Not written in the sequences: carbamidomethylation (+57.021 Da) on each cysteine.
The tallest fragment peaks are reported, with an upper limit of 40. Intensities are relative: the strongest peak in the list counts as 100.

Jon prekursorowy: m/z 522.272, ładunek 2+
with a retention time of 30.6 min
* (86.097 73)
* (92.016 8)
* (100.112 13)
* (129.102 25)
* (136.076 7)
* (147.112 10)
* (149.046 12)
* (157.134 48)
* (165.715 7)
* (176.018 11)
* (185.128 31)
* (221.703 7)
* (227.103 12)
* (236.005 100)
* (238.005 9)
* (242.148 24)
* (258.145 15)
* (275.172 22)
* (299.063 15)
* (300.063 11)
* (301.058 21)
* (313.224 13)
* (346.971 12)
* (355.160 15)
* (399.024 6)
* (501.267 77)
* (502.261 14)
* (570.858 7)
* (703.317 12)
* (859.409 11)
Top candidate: LAGVSDPEQK
Estimated confidence: confident
Theoretical neutral mass: 1042.5295 Da
Share of listed intensity explained: 58%
Bonds covered: 6 of 9
Protein: GMP synthase [glutamine-hydrolyzing] (guaA, P64297)
Residues: 296-305
Residues whose order the peaks leave open: L1-A2, S5-D6, P7-E8
Peak labels: 501.267 y4, 86.097 imm(L/I), 157.134 a2, 185.128 b2, 129.102 y1-18, 242.148 b3, 275.172 y2, 355.160 PEQ internal, 258.145 y2-17, 703.317 y6, 227.103 PE internal, 859.409 y8, 147.112 y1

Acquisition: In terms of species, the sample is from Streptococcus pneumoniae TIGR4. Sample conditions: strain: TIGR4; material: purified 70S ribosome; extract: in-gel trypsin digest, three gel slices. Proteins were digested with trypsin. MS used: Q Exactive HF.